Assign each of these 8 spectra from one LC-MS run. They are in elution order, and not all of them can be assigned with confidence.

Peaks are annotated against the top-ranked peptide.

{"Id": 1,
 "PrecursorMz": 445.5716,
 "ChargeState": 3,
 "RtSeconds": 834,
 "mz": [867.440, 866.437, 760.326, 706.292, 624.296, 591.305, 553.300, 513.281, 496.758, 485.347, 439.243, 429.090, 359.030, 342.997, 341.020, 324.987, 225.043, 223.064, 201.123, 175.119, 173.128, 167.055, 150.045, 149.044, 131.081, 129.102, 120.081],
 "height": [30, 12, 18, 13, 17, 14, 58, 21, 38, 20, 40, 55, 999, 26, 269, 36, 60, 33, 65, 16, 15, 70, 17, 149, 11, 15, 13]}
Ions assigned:
175.119,y1
201.123,a2
439.243,y8(2+)
496.758,y9(2+)
513.281,y5
553.300,y10(2+)
Best hit: DILDAHRPPSGR at M+1, 90%
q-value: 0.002

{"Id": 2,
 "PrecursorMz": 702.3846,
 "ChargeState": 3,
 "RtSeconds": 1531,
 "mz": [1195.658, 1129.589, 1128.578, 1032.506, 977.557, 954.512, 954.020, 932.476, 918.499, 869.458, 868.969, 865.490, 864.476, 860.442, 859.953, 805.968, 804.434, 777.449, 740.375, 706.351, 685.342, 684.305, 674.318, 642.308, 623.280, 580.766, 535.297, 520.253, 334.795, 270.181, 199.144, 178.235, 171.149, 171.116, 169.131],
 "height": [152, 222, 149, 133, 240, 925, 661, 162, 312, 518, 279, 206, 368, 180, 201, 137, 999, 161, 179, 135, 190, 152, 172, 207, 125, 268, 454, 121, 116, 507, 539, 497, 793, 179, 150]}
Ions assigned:
171.116,internal-VA
171.149,a2
199.144,b2
270.181,b3
535.297,y5
777.449,y8
804.434,y16(2+)
859.953,y17-H2O(2+)
860.442,y17-NH3(2+)
864.476,y9
868.969,y17(2+)
918.499,y18(2+)
932.476,b9
954.020,y19(2+)
977.557,y10
1128.578,b11
Best hit: VVAVEPVESPVLSGGKPGPHK and a sodium ion in place of a proton (+21.982 Da), position not fixed by the fragments, 40% or something else, 60%

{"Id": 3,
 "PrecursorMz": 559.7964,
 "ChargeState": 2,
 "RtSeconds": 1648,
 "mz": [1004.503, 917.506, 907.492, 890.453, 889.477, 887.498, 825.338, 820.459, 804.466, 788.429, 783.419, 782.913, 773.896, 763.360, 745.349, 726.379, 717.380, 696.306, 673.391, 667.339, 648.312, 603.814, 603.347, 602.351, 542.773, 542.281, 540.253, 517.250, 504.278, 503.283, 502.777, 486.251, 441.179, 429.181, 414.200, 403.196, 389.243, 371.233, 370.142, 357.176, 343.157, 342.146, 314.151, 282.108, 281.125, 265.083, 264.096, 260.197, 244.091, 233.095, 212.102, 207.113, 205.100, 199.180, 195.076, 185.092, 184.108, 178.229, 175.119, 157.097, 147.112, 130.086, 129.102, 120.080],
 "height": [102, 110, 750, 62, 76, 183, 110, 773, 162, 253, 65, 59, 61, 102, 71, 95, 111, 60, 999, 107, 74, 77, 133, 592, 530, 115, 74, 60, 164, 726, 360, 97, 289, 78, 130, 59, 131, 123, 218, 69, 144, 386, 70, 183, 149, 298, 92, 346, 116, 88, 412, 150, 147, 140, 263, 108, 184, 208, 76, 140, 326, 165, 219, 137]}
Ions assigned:
120.080,immonium F
129.102,y1-H2O
130.086,y1-NH3
147.112,y1
157.097,internal-PS-CO
184.108,a2
185.092,internal-PS
195.076,b2-NH3
212.102,b2
281.125,b3-H2O
282.108,b3-NH3
357.176,internal-VNE(me)
371.233,y3-H2O
389.243,y3
403.196,internal-PSFA
429.181,b4-NH3
486.251,y4-NH3
502.777,y9(2+)
503.283,y4
517.250,b5
602.351,y5
673.391,y6
820.459,y7
889.477,y8-H2O
890.453,y8-NH3
907.492,y8
Best hit: NPSFAVNE(me)VK, 55% or something else, 45%

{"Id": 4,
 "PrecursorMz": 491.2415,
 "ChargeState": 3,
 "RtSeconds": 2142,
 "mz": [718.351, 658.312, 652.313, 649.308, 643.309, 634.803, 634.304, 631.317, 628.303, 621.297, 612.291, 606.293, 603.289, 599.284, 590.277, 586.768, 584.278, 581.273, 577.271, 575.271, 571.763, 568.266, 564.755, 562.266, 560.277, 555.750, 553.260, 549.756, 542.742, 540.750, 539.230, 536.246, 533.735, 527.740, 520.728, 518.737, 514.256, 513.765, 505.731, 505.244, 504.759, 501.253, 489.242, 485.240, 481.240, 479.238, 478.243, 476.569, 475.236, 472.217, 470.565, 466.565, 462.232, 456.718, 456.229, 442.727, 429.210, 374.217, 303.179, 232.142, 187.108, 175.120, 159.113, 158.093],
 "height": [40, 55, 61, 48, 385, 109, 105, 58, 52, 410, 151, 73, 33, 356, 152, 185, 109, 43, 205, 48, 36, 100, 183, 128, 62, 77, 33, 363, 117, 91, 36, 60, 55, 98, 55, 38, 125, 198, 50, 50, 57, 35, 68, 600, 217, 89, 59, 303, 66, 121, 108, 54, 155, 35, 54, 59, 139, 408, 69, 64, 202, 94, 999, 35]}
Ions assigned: no assignments
Best hit: no peptide assigned

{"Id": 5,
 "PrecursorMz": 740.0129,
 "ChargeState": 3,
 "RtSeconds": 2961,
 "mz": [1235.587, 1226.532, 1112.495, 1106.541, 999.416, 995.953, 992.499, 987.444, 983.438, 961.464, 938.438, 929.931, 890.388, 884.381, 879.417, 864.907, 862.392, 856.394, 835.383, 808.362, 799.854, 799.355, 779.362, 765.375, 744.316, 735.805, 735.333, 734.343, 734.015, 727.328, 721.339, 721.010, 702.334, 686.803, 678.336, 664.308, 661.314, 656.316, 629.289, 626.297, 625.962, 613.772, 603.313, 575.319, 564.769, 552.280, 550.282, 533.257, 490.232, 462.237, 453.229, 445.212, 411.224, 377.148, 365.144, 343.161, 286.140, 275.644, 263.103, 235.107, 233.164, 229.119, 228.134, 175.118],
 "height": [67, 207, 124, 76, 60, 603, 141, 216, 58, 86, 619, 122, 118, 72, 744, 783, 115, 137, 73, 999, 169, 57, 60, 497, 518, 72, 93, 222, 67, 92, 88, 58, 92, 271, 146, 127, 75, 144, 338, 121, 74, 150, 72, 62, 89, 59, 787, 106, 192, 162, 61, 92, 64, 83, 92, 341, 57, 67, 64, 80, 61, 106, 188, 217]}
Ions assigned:
175.118,y1
228.134,b3
229.119,internal-LD
235.107,internal-DF-CO
263.103,internal-DF
275.644,y4(2+)
286.140,internal-GLD
343.161,b4
453.229,y3
462.237,a5
490.232,b5
533.257,y4-NH3
550.282,y4
575.319,a6
603.313,b6
613.772,b11(2+)
629.289,y10(2+)
661.314,y5-NH3
664.308,y16(3+)
678.336,y5
686.803,y11(2+)
721.010,y18(3+)
721.339,y18(3+) iso1
727.328,b13(2+)
734.015,precursor-H2O(3+)
734.343,precursor-NH3(3+)
735.805,y12-NH3(2+)
744.316,y12(2+)
765.375,y6
799.355,y13-H2O(2+)
799.854,y13-NH3(2+)
808.362,y13(2+)
856.394,y14-NH3(2+)
862.392,y7-NH3
864.907,y14(2+)
879.417,y7
929.931,y15-NH3(2+)
938.438,y15(2+)
961.464,b9
987.444,y16-NH3(2+)
992.499,y8
995.953,y16(2+)
1106.541,y9
1112.495,b10
1226.532,b11
Best hit: GGLDFLKDDENINSQPFMR, carrying a sodium ion in place of a proton (+21.982 Da) at an undetermined site, 90%

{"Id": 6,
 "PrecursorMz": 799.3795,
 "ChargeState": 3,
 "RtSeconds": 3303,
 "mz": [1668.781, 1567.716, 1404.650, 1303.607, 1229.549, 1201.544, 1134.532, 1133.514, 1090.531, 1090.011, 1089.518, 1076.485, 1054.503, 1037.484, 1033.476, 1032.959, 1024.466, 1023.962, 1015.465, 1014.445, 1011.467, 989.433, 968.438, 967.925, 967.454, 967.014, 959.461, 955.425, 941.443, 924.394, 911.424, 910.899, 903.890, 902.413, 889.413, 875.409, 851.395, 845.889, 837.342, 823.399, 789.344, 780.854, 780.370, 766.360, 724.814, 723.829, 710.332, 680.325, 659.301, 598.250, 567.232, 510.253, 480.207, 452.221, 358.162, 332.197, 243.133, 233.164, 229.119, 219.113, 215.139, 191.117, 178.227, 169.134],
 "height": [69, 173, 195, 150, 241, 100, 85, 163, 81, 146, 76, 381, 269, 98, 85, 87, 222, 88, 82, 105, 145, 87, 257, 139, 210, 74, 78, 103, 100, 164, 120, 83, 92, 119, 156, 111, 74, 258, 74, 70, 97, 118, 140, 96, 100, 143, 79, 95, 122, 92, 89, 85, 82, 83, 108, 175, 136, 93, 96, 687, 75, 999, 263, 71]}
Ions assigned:
191.117,a2
215.139,internal-LE-CO
219.113,b2
229.119,y2-NH3
243.133,internal-LE
332.197,b3
358.162,internal-LED
510.253,y4
875.409,y7
902.413,y17-NH3(2+)
959.461,y18-H2O(2+)
968.438,y18(2+)
989.433,y9
1023.962,y19-H2O(2+)
1024.466,y19-NH3(2+)
1032.959,y19(2+)
1076.485,y10
1089.518,y20(2+)
1090.011,y20(2+) iso1
1303.607,y12
1404.650,y13
1567.716,y14
Best hit: AFLEDGPVYTNISGGPHMIENL with a sodium ion in place of a proton (+21.982 Da) (unlocalised), 40% or something else, 60%

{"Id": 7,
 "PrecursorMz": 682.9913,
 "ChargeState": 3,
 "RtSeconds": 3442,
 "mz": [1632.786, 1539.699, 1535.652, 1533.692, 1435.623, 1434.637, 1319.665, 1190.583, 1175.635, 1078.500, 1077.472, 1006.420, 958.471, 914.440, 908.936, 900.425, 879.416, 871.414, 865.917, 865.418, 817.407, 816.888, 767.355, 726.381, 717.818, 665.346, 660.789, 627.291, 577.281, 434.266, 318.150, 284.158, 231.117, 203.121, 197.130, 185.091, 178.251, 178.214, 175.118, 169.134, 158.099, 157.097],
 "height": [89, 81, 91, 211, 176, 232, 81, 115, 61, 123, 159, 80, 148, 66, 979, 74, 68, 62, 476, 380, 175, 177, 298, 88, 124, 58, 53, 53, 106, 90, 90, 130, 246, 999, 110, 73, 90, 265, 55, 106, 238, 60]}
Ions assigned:
157.097,internal-SP-CO
169.134,internal-PV-CO
185.091,internal-SP
197.130,internal-PV
203.121,a2
231.117,b2
318.150,b3
434.266,y4
577.281,y15(3+)
717.818,y12(2+)
726.381,y6
767.355,y13(2+)
816.888,y14(2+)
865.418,y15(2+)
865.917,y15(2+) iso1
900.425,y16-NH3(2+)
908.936,y16(2+)
958.471,y17(2+)
1006.420,y8
1077.472,y9
1190.583,y10
1434.637,y12
1533.692,y13
1632.786,y14
Best hit: MVSPVVDEIAEEYESSIK + a sodium ion in place of a proton (+21.982 Da) (site open), 90%

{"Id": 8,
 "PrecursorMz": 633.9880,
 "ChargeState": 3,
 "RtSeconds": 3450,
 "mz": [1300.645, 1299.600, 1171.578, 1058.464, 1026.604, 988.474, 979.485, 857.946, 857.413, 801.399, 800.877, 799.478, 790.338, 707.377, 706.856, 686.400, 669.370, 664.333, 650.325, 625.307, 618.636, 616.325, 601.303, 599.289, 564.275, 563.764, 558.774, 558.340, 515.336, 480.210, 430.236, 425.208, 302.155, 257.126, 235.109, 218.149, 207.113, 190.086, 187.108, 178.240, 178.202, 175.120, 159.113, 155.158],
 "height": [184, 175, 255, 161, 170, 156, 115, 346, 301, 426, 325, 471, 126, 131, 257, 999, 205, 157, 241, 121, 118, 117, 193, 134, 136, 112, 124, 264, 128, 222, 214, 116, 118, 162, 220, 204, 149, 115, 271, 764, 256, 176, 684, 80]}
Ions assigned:
159.113,a2
187.108,b2
218.149,y2
430.236,y4
650.325,y12(2+)
706.856,y13(2+)
800.877,y15(2+)
857.413,y16(2+)
979.485,b10
1058.464,y9
1171.578,y10
1299.600,y12
Best hit: SVIGMIGALDSYQLPDAK + a sodium ion in place of a proton (+21.982 Da) (site open), 90%

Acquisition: The sample derives from Pyropia haitanensis. The study asks how the intertidal red alga Neoporphyra haitanensis responds at the protein level to desiccation and rehydration cycling. Thalli were air-dried to set relative water contents and then rehydrated. These runs compare fully hydrated thalli with thalli dried to 5% relative water content, using label-free proteomics. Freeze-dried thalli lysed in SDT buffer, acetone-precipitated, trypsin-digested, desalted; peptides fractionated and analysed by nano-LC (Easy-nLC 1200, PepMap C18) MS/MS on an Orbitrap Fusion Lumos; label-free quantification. Sample details: material: thalli; treatment: desiccation to 5% relative water content. Digestion of the proteins employed trypsin. The measurements used Orbitrap Fusion Lumos as the mass spectrometer and HCD for fragmentation.